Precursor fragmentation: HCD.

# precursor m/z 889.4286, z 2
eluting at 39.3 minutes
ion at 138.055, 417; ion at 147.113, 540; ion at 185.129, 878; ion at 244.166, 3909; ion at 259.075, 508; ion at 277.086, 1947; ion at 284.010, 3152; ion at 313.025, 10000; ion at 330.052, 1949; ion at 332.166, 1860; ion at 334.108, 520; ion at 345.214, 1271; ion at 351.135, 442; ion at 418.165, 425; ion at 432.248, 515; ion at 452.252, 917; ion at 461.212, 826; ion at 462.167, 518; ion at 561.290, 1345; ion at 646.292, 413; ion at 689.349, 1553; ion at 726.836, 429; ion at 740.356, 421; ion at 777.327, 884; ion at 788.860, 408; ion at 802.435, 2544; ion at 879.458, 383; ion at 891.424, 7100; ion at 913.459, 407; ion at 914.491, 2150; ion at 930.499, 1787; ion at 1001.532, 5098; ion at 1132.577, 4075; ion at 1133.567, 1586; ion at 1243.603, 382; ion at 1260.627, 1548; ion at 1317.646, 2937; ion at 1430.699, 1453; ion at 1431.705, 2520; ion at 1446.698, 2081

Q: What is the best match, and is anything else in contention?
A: ALM(ox)EGQMAQLQESTPK
How sure: near certain, 99%

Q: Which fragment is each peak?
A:
147.113: y1
244.166: y2
345.214: y3
432.248: y4
561.290: y5
689.349: y6
802.435: y7
930.499: y8
1001.532: y9
1132.577: y10
1260.627: y11
1317.646: y12
1446.698: y13
185.129: b2
332.166: b3
461.212: b4
646.292: b6
777.327: b7
913.459: y8-NH3
1243.603: y11-NH3
788.860: y14-NH3(2+)
259.075: int(M(ox)E-H2O)
277.086: int(M(ox)E)
334.108: int(M(ox)EG)
462.167: int(M(ox)EGQ)

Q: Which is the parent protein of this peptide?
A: Protein FAM234B (FAM234B, A2RU67), residues 585 to 600.

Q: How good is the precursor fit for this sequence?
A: Compared with the calculated m/z (889.4266), the error amounts to +2.3 ppm.